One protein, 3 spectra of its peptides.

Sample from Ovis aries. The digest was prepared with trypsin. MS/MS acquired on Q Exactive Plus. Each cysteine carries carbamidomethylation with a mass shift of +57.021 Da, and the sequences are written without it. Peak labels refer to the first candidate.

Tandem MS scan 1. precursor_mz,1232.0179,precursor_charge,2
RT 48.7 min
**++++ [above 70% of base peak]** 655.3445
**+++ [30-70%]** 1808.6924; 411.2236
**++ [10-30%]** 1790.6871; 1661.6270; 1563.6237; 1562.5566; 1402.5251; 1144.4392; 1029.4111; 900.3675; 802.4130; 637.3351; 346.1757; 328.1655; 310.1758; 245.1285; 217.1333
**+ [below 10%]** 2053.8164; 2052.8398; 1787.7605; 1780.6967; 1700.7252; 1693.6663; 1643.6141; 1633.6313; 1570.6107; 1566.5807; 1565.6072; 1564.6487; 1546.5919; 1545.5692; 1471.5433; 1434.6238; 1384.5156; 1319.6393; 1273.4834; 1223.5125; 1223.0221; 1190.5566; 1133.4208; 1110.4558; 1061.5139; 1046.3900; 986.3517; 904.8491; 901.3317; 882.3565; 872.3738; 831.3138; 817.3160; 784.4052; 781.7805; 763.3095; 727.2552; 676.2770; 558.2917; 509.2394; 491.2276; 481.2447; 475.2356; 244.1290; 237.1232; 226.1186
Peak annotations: 217.13 int. FP-CO; 226.12 b2-H2O; 244.13 b2; 245.13 int. FP; 310.18 y2; 328.17 int. PFT-H2O; 346.18 int. PFT; 411.22 y3; 509.24 int. PFTY; 558.29 y4; 637.34 y5-H2O; 655.34 y5; 676.28 b6; 763.31 b7; 781.78 b13++; 784.41 y6-H2O; 802.41 y6; 831.31 b14++; 872.37 a8; 882.36 b8-H2O; 900.37 b8; 904.85 b15++; 1029.41 b9; 1061.51 y8; 1110.46 y18++; 1144.44 b10; 1190.56 y9; 1223.02 prec-H2O++; 1223.51 prec-NH3++; 1273.48 b11; 1384.52 b12-H2O; 1402.53 b12; 1434.62 y11; 1562.56 b13; 1633.63 a14; 1643.61 b14-H2O; 1661.63 b14; 1700.73 y13; 1780.70 a15; 1787.76 y14; 1790.69 b15-H2O; 1808.69 b15
Peptide call: DKSSEESHEDEECVFPFTYK
Confidence: 0.99

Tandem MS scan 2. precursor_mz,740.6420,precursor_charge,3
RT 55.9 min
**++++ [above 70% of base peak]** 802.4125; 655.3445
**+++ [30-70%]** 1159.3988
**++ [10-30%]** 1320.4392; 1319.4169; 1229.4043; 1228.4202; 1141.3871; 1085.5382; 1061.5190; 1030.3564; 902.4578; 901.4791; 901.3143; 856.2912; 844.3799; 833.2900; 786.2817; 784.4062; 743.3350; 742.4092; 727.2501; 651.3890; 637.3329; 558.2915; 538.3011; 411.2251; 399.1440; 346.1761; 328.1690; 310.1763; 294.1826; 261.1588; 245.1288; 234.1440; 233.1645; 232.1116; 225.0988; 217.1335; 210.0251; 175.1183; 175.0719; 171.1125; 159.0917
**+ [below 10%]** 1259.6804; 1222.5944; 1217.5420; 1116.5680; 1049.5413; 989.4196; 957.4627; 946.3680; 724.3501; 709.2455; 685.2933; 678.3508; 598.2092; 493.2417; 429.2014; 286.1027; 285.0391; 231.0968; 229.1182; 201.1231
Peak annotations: 175.07 b2; 217.13 int. FP-CO; 225.10 int. SH; 245.13 int. FP; 286.10 b3-H2O; 310.18 y2; 346.18 int. PFT; 411.23 y3; 493.24 int. FPFT; 558.29 y4; 637.33 y5-H2O; 655.34 y5; 784.41 y6-H2O; 786.28 b7; 802.41 y6; 901.31 b8; 901.48 y7; 1030.36 b9; 1061.52 y8; 1141.39 b10-H2O; 1159.40 b10; 1319.42 b11
Peptide call: SSEESHEDEECVFPFTYK
Confidence: 0.99

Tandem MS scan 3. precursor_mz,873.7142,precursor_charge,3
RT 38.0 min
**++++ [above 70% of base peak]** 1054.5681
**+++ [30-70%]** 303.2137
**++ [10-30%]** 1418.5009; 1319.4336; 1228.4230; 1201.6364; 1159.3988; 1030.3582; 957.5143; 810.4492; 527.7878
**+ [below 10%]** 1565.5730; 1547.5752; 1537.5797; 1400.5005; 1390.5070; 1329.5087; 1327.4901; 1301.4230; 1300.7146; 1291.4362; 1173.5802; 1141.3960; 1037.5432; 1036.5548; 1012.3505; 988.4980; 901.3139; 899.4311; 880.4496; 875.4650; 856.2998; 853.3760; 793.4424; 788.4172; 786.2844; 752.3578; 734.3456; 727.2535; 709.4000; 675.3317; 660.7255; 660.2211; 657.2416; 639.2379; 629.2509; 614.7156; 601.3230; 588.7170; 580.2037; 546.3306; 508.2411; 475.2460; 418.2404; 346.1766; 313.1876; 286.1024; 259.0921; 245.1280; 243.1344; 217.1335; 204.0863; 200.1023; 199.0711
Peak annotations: 217.13 int. FP-CO; 245.13 int. FP; 259.09 int. EE; 286.10 b3-H2O; 303.21 y2; 346.18 int. PFT; 418.24 y3; 508.24 int. TYKD; 527.79 y8++; 546.33 y4; 580.20 b10++; 601.32 y9++; 629.25 a6; 639.24 b6-H2O; 657.24 b6; 660.22 b11++; 660.73 b11++ iso1; 709.40 y5; 752.36 int. PFTYKD; 786.28 b7; 810.45 y6; 901.31 b8; 957.51 y7; 1012.35 b9-H2O; 1030.36 b9; 1036.55 y8-H2O; 1037.54 y8-NH3; 1054.57 y8; 1141.40 b10-H2O; 1159.40 b10; 1201.64 y9; 1291.44 a11; 1300.71 y10; 1301.42 b11-H2O; 1319.43 b11; 1390.51 a12; 1400.50 b12-H2O; 1418.50 b12; 1537.58 a13; 1565.57 b13
Peptide call: SSEESHEDEECVFPFTYKDKR
Confidence: 0.99

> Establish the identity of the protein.
Binder of sperm 1 (rsvp14, B7VBV2).

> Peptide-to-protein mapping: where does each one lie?
DKSSEESHEDEECVFPFTYK (32-51), SSEESHEDEECVFPFTYK (34-51), SSEESHEDEECVFPFTYKDKR (34-54).

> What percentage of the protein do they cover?
23 of its 129 residues (18%).